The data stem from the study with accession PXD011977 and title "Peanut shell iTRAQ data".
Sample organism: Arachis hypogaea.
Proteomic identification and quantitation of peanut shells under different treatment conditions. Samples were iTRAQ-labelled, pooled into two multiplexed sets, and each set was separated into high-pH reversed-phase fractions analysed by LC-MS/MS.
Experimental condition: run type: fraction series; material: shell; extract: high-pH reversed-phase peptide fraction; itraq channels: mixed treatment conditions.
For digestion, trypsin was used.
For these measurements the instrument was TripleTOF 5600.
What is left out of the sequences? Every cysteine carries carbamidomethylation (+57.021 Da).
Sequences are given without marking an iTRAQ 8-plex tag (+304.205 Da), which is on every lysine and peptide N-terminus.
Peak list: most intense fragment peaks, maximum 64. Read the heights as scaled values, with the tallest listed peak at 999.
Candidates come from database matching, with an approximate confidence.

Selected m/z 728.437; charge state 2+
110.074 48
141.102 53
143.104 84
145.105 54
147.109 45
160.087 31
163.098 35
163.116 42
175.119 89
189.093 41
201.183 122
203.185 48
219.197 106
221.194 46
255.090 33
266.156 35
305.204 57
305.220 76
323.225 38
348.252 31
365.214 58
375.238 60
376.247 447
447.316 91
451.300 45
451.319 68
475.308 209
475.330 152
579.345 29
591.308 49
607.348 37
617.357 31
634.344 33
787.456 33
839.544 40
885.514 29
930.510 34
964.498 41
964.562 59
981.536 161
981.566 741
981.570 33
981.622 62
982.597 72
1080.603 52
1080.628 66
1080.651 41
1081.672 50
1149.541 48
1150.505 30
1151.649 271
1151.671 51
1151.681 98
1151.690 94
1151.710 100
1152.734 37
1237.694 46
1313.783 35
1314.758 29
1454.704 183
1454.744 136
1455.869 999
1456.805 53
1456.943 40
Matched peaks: 175.119 y1, 348.252 a1, 375.238 y3, 376.247 b1, 447.316 a2, 617.357 y5, 787.456 y7, 839.544 b6, 964.562 y9-NH3, 981.570 y9, 1080.651 y10, 1081.672 b8
Ranked matches:
1. AVPPAVIESIR 99%
Chemical formula: C59[13C]7H114N17[15N]O18; Theoretical neutral mass: 1454.8764 Da; Backbone bonds with an ion: 6 of 10; Protein: Isopropylmalate dehydrogenase-like domain-containing protein (Ahy_Scaffold1g107188, A0A444WUX6); Protein positions: 80-90; Precursor neutral mass: 1454.859 Da; Order not shown by the fragments: A5-V6, I7-E8, S9-I10